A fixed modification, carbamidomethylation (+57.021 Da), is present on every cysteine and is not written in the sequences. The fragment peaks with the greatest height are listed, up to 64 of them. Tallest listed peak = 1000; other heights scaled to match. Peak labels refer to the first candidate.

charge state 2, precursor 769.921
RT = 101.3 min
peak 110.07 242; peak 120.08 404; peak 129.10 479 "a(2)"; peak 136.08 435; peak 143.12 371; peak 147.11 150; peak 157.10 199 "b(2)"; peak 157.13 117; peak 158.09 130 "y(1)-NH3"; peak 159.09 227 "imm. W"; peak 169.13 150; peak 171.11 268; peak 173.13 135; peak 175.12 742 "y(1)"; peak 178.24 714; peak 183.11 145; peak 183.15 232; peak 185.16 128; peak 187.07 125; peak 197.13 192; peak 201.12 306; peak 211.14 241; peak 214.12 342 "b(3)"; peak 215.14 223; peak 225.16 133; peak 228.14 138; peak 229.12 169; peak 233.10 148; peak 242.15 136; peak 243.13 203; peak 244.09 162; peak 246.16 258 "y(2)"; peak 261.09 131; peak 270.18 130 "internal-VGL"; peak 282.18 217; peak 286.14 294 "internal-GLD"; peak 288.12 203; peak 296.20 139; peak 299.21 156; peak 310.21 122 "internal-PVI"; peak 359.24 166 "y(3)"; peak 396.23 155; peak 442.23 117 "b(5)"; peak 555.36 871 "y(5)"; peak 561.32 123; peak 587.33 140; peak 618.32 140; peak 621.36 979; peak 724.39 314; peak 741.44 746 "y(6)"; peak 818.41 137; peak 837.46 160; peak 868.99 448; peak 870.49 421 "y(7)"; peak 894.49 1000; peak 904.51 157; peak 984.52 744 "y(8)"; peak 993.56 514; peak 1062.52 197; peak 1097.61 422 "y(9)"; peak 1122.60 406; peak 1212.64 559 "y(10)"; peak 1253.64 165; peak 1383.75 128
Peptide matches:
- GVGLDLNEWPVIAR	0.99
Calculated monoisotopic mass: 1537.8253 Da | Intensity explained: 37% | Backbone bonds with an ion: 11 of 13 | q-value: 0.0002

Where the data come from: The origin of the sample is Moorella thermoacetica ATCC 39073. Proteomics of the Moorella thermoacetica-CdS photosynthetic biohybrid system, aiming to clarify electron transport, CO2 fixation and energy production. Sample conditions: strain: ATCC 39073. Proteins were digested with trypsin. Instrument = Orbitrap Fusion Lumos; fragmentation = HCD.